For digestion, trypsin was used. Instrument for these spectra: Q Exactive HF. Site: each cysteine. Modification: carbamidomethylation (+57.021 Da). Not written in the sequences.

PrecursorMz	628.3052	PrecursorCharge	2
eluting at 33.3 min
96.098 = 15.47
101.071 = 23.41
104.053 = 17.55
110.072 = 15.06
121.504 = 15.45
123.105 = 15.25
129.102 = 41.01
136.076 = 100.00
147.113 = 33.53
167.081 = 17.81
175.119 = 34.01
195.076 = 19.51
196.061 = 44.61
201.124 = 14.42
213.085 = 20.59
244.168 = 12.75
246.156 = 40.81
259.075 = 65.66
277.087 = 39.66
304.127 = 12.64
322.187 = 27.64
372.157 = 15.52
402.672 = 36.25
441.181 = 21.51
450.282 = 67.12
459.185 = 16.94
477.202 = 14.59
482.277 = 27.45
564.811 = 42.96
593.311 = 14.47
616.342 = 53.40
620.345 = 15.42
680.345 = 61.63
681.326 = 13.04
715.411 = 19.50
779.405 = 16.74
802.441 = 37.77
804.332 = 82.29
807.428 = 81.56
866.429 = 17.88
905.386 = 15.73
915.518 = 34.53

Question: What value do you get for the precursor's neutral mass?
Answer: First m/z − 1.00728, then × 2: 1254.596 Da.

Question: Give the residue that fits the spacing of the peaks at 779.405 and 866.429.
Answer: The gap equals 87.024 and corresponds to serine (S), which has a residue mass of 87.032.

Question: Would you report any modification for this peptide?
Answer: Yes, it bears oxidation on M2 and oxidation on M10.

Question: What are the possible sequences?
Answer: {"EM[+15.9949]LSVSGTIM[+15.9949]R": "99%"}

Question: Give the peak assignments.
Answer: {"imm M": 104.053, "y1": 175.119, "b2-18": 259.075, "b2": 277.087, "b3-18": 372.157, "b4-18": 459.185, "b4": 477.202, "y5": 593.311, "y6-64": 616.342, "y6": 680.345, "y7-64": 715.411, "y7": 779.405, "y8-64": 802.441, "y8": 866.429}

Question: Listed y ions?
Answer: y1, y5, y6, y7 and y8.

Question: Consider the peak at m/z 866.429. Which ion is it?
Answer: The signal at m/z 866.429 corresponds to y8, namely the last 8 residues (SVSGTIMR), charge 1+.